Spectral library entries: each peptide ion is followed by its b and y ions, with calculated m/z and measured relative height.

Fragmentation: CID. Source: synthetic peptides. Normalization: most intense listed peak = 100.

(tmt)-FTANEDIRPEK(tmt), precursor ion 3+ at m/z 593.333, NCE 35
253.163 [4%] "y2++"
301.689 [1%] "y3++"
376.276 [2%] "y1"
377.239 [1%] "b1"
436.282 [100%] "y5++"
493.795 [3%] "y6++"
602.371 [9%] "y3"
701.380 [3%] "y10++"
792.409 [2%] "b5"
907.436 [35%] "b6"

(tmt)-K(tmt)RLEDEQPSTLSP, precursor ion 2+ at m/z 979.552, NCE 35
587.428 [6%] "b1"
601.319 [6%] "y6"
615.366 [8%] "b6++"
679.396 [20%] "b7++"
686.341 [2%] "y12++"
727.922 [7%] "b8++"
729.378 [2%] "y7"
743.529 [11%] "b2"
771.438 [11%] "b9++"
821.962 [26%] "b10++"
856.613 [18%] "b3"
858.420 [5%] "y8"
878.504 [71%] "b11++"
922.020 [100%] "b12++"
985.656 [5%] "b4"
1100.683 [54%] "b5"
1215.574 [1%] "y11"
1229.725 [6%] "b6"
1357.784 [17%] "b7"
1371.675 [2%] "y12"

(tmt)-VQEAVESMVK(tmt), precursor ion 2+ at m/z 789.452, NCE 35
329.239 [32%] "b1"
376.276 [48%] "y1"
457.297 [72%] "b2"
475.344 [28%] "y2"
586.340 [60%] "b3"
606.385 [20%] "y3"
657.377 [100%] "b4"
693.417 [68%] "y4"
756.445 [52%] "b5"
822.459 [44%] "y5"
885.488 [56%] "b6"
921.528 [36%] "y6"
972.520 [20%] "b7"
992.565 [56%] "y7"
1103.560 [24%] "b8"
1121.607 [24%] "y8"
1202.629 [36%] "b9"
1249.666 [48%] "y9"

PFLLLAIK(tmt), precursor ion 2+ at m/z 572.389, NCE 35
245.128 [8%] "b2"
337.244 [5%] "y4++"
358.213 [20%] "b3"
376.276 [99%] "y1"
471.297 [49%] "b4"
489.360 [100%] "y2"
523.862 [7%] "y7++"
560.397 [69%] "y3"
584.381 [34%] "b5"
655.418 [71%] "b6"
673.481 [26%] "y4"
768.502 [47%] "b7"
786.565 [20%] "y5"
899.649 [10%] "y6"

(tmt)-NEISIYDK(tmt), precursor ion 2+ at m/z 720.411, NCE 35
344.213 [15%] "b1"
376.276 [100%] "y1"
473.256 [64%] "b2"
491.303 [15%] "y2"
586.340 [41%] "b3"
654.366 [50%] "y3"
673.372 [28%] "b4"
767.450 [18%] "y4"
786.456 [25%] "b5"
854.482 [61%] "y5"
949.519 [17%] "b6"
967.566 [42%] "y6"
1064.546 [99%] "b7"
1096.609 [13%] "y7"

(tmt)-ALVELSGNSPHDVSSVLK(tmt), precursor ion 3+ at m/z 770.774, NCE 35
301.207 [7%] "b1"
376.276 [21%] "y1"
414.291 [7%] "b2"
488.797 [3%] "y7++"
489.360 [36%] "y2"
513.360 [5%] "b3"
557.327 [11%] "y8++"
588.428 [17%] "y3"
605.853 [28%] "y9++"
642.402 [19%] "b4"
649.369 [9%] "y10++"
667.867 [20%] "b11++"
675.460 [26%] "y4"
706.391 [6%] "y11++"
725.380 [100%] "b12++"
734.901 [9%] "y12++"
755.486 [41%] "b5"
762.492 [74%] "y5"
774.915 [5%] "b13++"
778.418 [2%] "y13++"
818.431 [18%] "b14++"
834.960 [7%] "y14++"
842.518 [28%] "b6"
861.561 [32%] "y6"
899.540 [2%] "b7"
911.481 [4%] "b16++"
949.015 [3%] "y16++"
968.023 [7%] "b17++"
976.588 [27%] "y7"
1005.557 [2%] "y17++"
1013.583 [11%] "b8"
1100.615 [36%] "b9"
1113.646 [9%] "y8"
1197.668 [4%] "b10"
1210.699 [8%] "y9"
1297.731 [1%] "y10"

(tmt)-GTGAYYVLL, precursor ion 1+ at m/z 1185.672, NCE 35
388.239 [2%] "b2"
445.261 [4%] "b3"
516.298 [10%] "b4"
679.361 [26%] "b5"
798.440 [2%] "y7"
842.425 [63%] "b6"
941.493 [100%] "b7"
1054.577 [91%] "b8"

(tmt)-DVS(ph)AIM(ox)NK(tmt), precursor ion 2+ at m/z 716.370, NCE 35
345.197 [74%] "b1"
375.723 [7%] "y4++"
376.276 [69%] "y1"
411.241 [8%] "y5++"
444.266 [45%] "b2"
490.319 [39%] "y2"
494.740 [2%] "y6++"
544.275 [9%] "y7++"
611.264 [23%] "b3"
637.354 [99%] "y3"
682.301 [27%] "b4"
750.438 [35%] "y4"
795.385 [50%] "b5"
821.475 [100%] "y5"
942.421 [24%] "b6"
988.474 [27%] "y6"
1056.463 [28%] "b7"
1087.542 [17%] "y7"

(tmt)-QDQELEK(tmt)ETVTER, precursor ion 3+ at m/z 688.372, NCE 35
358.229 [15%] "b1"
405.209 [6%] "y3"
473.256 [100%] "b2"
504.278 [4%] "y4"
546.317 [62%] "y7++"
601.314 [13%] "b3"
605.325 [31%] "y5"
610.838 [10%] "y8++"
665.374 [31%] "b7++"
667.380 [98%] "y9++"
729.896 [38%] "b8++"
730.357 [71%] "b4"
731.901 [12%] "y10++"
734.368 [10%] "y6"
780.419 [25%] "b9++"
795.930 [73%] "y11++"
829.954 [27%] "b10++"
843.441 [10%] "b5"
853.444 [35%] "y12++"
880.478 [23%] "b11++"
944.999 [83%] "b12++"
972.484 [25%] "b6"
1091.626 [6%] "y7"
1220.668 [2%] "y8"

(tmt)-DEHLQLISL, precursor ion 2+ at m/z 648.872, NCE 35
345.197 [1%] "b1"
412.255 [2%] "y7++"
426.724 [31%] "b5++"
445.302 [1%] "y4"
474.240 [2%] "b2"
483.266 [100%] "b6++"
539.808 [55%] "b7++"
573.361 [3%] "y5"
583.324 [21%] "b8++"
611.299 [3%] "b3"
724.383 [6%] "b4"
852.441 [6%] "b5"
965.525 [4%] "b6"
1078.609 [1%] "b7"